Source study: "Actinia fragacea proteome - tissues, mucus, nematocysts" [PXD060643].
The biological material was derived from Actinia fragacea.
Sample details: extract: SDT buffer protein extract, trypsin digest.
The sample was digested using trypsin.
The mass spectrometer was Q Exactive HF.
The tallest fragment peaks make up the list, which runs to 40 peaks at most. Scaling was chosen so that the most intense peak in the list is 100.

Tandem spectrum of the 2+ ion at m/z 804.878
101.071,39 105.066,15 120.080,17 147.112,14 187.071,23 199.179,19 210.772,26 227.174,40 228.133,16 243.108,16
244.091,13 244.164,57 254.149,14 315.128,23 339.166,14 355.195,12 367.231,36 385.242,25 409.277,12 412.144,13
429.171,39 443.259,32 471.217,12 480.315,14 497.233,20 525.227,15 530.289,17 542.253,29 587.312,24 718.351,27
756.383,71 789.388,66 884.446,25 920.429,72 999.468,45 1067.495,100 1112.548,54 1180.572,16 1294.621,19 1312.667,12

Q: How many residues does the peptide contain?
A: Number of residues: 14.

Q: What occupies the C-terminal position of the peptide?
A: Lysine [K].

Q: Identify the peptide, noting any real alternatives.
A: ADQNLFMAMNTQPK (confidence 99%)

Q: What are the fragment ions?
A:
| m/z | ion |
|---|---|
| 101.071 | imm. Q |
| 120.080 | imm. F |
| 147.112 | y1 |
| 187.071 | b2 |
| 228.133 | int NL |
| 243.108 | int QN |
| 244.091 | int DQ |
| 244.164 | y2 |
| 315.128 | b3 |
| 355.195 | y3-NH3 |
| 412.144 | b4-NH3 |
| 429.171 | b4 |
| 471.217 | int DQNL |
| 525.227 | b5-NH3 |
| 542.253 | b5 |
| 587.312 | y5 |
| 718.351 | y6 |
| 789.388 | y7 |
| 920.429 | y8 |
| 1067.495 | y9 |
| 1180.572 | y10 |
| 1294.621 | y11 |